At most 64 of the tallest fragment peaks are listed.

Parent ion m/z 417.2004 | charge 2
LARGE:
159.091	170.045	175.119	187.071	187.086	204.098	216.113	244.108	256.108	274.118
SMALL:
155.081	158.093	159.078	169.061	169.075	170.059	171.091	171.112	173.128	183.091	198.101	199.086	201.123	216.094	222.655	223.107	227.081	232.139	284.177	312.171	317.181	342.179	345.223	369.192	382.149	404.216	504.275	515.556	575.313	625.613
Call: GWWSLGQ
P(correct): 0.95
Lower-ranked matches: nothing close
Molecular formula: C40H52N10O10
Calculated mass: 832.3868 Da
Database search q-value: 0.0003
From protein: Ribonuclease E (rne, Q5LS75)
Residues: 987-993
Interpreted peaks:
| m/z | ion |
|---|---|
| 159.09 | imm(W) |
| 216.11 | a2 |
| 204.10 | y2 |
| 244.11 | b2 |
| 187.07 | y2-NH3 |
| 274.12 | int WS |
| 256.11 | int WS-H2O |
| 317.18 | y3 |
| 201.12 | int SL |
| 173.13 | int SL-CO |
| 404.22 | y4 |
| 171.11 | int LG |

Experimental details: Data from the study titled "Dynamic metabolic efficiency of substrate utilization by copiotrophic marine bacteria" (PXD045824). Organisms in this study: Alteromonas macleodii and Ruegeria pomeroyi DSS-3. Sample conditions: strain: DSS-3; material: cells; medium: glucose + acetate. Protein digestion was performed with trypsin. Acquired on Orbitrap Fusion.